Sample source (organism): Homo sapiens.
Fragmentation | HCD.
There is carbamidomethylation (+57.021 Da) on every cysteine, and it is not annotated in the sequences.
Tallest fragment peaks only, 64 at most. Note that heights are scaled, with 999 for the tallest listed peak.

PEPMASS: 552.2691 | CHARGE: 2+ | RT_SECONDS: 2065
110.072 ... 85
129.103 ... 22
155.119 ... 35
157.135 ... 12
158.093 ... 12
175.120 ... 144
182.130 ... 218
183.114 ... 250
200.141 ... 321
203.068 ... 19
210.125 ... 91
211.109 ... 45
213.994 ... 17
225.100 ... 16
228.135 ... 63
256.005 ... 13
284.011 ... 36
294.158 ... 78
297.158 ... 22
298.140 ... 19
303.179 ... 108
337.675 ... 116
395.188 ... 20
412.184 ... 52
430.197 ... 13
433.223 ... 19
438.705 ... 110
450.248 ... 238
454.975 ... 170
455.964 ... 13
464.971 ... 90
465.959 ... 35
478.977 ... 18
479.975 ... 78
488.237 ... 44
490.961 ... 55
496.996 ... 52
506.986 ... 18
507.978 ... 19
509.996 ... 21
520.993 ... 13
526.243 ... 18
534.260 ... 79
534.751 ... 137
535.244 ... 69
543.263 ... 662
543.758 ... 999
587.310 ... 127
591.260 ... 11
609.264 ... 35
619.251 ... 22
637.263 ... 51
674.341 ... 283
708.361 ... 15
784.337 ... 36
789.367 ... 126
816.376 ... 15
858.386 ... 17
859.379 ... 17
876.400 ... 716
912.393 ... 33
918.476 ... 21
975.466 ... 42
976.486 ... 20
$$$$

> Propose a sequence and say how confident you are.
1) QVSDSHFQR: 0.99

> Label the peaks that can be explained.
110.07 immonium H, 158.09 y1-NH3, 175.12 y1, 200.14 a2, 203.07 internal SD, 210.13 b2-H2O, 211.11 b2-NH3, 225.10 internal SH, 228.14 b2, 294.16 y4++, 297.16 b3-H2O, 298.14 b3-NH3, 303.18 y2, 337.68 y5++, 395.19 y6++, 412.18 b4-H2O, 430.20 b4, 433.22 y3-NH3, 438.71 y7++, 450.25 y3, 488.24 y8++, 543.26 prec-H2O++, 543.76 prec-NH3++, 587.31 y4, 637.26 b6-NH3, 674.34 y5, 784.34 b7-NH3, 789.37 y6, 858.39 y7-H2O, 859.38 y7-NH3, 876.40 y7, 912.39 b8-NH3, 975.47 y8

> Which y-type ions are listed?
y1, y2, y3, y4, y5, y6, y7 and y8.

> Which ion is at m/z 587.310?
The ion y4 accounts for m/z 587.310: the last 4 residues (HFQR), charge 1+.

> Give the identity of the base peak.
m/z 543.758 is identified as prec-NH3++, representing the whole peptide after loss of ammonia.

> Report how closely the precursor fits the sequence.
The expected m/z is 552.2651, making the error +7.3 ppm.